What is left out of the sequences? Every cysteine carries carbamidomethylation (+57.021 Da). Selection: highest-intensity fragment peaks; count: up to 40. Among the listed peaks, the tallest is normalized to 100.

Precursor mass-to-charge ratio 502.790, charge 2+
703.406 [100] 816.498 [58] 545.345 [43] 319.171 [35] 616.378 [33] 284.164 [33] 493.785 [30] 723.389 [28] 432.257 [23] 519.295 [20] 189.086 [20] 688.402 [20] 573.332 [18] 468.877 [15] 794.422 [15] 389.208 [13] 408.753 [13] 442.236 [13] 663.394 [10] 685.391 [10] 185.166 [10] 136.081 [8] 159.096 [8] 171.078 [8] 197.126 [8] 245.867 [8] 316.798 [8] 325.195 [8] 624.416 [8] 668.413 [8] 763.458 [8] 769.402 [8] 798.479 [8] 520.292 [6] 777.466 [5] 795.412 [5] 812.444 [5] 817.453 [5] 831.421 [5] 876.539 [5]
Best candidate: STLSALLGSR (0.99)
Modifications: none
Molecular formula: C42H77N13O15
Theoretical neutral mass: 1003.5662 Da
Matched intensity: 67%
Backbone bonds with an ion: 6 of 9
Observed mass: 1003.565 Da
Order not fixed by the main ion series: S1-T2, G8-R10
Fragment assignments:
703.406 y7
816.498 y8
545.345 y5
319.171 y3
616.378 y6
284.164 b3-H2O
493.785 p-H2O++
432.257 y4
189.086 b2
573.332 b6
389.208 b4
408.753 y8++
442.236 b5-H2O
685.391 y7-H2O
171.078 b2-H2O
798.479 y8-H2O
812.444 b9-H2O

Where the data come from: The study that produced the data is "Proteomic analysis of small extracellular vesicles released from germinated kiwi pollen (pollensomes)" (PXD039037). The biological material was derived from Actinidia chinensis. Extracellular vesicles (pollensomes) were isolated from the medium of kiwi pollen germinated in vitro and profiled by proteomics. The aim was to characterise the vesicle proteome and its markers such as ALIX homolog. Recorded for this sample: material: extracellular vesicles from pollen; treatment: germinated pollen; medium: germination medium (10% sucrose, boric acid, calcium nitrate). Protein cleavage by trypsin. What were the spectra measured on? TripleTOF 6600.